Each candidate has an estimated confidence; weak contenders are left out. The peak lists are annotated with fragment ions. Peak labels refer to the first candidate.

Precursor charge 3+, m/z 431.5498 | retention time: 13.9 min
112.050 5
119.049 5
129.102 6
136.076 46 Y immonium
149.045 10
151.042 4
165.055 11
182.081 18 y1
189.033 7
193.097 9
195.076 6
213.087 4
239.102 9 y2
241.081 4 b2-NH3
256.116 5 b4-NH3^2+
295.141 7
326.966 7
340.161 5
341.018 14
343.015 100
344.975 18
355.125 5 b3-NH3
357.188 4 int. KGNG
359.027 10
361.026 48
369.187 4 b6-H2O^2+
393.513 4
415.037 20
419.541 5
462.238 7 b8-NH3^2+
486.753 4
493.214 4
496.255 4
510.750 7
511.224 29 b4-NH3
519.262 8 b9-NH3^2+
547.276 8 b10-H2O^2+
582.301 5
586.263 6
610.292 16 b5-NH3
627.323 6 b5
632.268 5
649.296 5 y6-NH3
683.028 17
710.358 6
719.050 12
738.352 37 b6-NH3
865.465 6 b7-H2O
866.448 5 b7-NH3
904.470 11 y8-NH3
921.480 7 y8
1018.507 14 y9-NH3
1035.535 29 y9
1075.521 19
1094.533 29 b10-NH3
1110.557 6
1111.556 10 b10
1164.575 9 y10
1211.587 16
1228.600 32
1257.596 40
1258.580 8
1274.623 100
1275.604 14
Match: QENRVQKGNGY (prob. 99%)
PTMs: none
Backbone bonds with an ion: 6 of 10
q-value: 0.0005
Source protein: WD repeat-containing protein 48 (WDR48, Q8TAF3)
Species: Homo sapiens
Precursor neutral mass: 1291.628 Da
Residues the ladder does not order: R4-V5, Q6-N9

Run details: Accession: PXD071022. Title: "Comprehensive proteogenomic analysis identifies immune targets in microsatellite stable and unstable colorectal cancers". The biological source of the sample is Homo sapiens. Frozen tumour tissue was homogenised and lysed in CHAPS. MHC I complexes were immunoprecipitated with W6/32, eluted with acid and peptides desalted on C18 stage tips. Runs used a nanoLC Aurora 25 cm C18 column with a 106 min gradient on an Orbitrap Ascend in DDA mode. Experimental condition: material: primary tumor tissue (sigmoid colon); clinical group: colon adenocarcinoma; extract: HLA class I peptides (W6/32 immunoprecipitation). The peptides went into the measurement without being digested by a protease. Measurements were performed with Orbitrap Ascend as the instrument.